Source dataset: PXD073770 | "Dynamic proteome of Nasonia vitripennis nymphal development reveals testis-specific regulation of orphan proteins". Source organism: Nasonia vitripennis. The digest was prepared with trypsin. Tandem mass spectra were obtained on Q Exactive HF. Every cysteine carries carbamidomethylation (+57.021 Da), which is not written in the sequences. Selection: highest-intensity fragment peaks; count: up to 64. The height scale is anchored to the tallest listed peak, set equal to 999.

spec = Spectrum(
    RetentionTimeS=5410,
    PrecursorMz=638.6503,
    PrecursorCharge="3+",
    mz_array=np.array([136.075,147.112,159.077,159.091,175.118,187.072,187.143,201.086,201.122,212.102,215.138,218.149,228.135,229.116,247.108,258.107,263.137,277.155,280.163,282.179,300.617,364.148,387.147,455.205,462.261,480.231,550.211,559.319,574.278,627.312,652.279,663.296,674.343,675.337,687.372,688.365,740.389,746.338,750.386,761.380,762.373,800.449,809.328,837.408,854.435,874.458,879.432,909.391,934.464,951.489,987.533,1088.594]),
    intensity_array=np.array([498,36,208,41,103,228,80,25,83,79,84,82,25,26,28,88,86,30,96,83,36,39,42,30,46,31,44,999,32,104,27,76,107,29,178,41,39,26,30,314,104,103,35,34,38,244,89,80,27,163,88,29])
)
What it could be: {"DAAEYLYTLLSDPSLSR": 0.90}
PTMs: none
Chemical formula: C85H132N20O30
Theoretical neutral mass: 1912.9418 Da
Precursor mass error: -6.7 ppm
Intensity explained: 68%
Cleavages seen: 13 of 16
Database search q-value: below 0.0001
Protein match: Signal recognition particle receptor subunit beta (A0A7M7QHK7)
Protein's organism: Nasonia vitripennis
Observed mass: 1912.929 Da
Annotation:
136.08  Imm-Y
159.08  a2
175.12  y1
187.07  b2
187.14  internal TL-CO
201.09  internal AE
201.12  internal LS
215.14  internal TL
258.11  b3
277.16  internal YL
280.16  y5²⁺
364.15  internal AEY
387.15  b4
462.26  y4
550.21  b5
559.32  y5
663.30  b6
674.34  y6
761.38  y7
874.46  y8
909.39  b8-H2O
987.53  y9
1088.59  y10
Probable second peptide in the scan: LPAIYEIYPNLFFDAK (3+, m/z 638.67): y1 147.11, y2 218.15, b3 282.18, y5 627.31, b6 687.37, y6 740.39, b7 800.45, y7 854.44, y8 951.49